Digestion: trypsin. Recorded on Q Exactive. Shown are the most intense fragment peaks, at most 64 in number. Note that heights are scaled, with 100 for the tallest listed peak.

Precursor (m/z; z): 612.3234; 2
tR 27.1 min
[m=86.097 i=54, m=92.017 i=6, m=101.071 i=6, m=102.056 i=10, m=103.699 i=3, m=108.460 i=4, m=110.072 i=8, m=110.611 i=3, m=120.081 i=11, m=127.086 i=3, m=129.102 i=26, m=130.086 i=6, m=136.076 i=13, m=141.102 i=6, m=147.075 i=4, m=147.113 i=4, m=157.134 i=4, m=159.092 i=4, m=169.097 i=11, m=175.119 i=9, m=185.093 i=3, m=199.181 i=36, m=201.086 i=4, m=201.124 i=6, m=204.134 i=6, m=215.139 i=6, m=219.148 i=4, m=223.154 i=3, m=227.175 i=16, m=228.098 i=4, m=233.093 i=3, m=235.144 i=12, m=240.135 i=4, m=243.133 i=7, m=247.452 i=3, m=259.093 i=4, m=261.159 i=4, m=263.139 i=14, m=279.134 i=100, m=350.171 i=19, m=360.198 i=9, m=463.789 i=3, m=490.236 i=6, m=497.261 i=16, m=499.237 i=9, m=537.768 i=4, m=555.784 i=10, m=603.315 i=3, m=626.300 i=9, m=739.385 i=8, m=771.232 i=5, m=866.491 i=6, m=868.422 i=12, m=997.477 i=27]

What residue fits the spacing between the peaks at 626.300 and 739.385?
The gap equals 113.085 and corresponds to leucine or isoleucine (L/I), which has a residue mass of 113.084.

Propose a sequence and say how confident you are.
LLEELEHGQR (99%)

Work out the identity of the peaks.
86.097 is imm L/I; 199.181 is a2; 997.477 is y8; 497.261 is y4; 227.175 is b2; 868.422 is y7; 102.056 is imm E; 555.784 is y9²⁺; 499.237 is y8²⁺; 175.119 is y1; 360.198 is y3; 626.300 is y5; 110.072 is imm H; 739.385 is y6; 243.133 is internal-LE; 215.139 is internal-LE-CO; 101.071 is imm Q; 490.236 is y8-H2O²⁺; 259.093 is internal-EE; 603.315 is p-H2O²⁺